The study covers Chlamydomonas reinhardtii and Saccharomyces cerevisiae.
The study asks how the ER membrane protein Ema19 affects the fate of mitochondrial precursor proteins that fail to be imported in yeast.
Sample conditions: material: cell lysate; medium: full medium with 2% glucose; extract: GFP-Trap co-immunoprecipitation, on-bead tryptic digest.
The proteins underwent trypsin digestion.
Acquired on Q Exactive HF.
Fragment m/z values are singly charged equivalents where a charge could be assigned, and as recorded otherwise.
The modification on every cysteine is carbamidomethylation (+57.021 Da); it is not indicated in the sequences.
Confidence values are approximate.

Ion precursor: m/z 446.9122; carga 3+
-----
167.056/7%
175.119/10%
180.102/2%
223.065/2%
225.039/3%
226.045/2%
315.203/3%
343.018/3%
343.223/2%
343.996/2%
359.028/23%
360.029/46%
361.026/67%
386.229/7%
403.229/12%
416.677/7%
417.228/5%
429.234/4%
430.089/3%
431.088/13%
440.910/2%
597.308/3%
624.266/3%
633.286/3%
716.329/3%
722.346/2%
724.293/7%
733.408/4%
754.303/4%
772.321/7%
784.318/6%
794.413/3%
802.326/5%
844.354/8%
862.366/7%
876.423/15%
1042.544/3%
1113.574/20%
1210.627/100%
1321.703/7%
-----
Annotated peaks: 175.119 = y(1) +R; 417.228 = y(3) +QN; 716.329 = y(6) +PSD; 1042.544 = y(9) +GLR; 1113.574 = y(10) +A; 1210.627 = y(11) +P; 597.308 = y(11)-NH3²⁺; 440.910 = prec-H2O³⁺
Hits:
  KPAGLRPSDQNR: 95%
Precursor error: -1.2 ppm | Share of listed intensity explained: 33% | Protein: Manganese resistance protein MNR2 (MNR2, P35724) | Residues: 134-145 | Taxon: Saccharomyces cerevisiae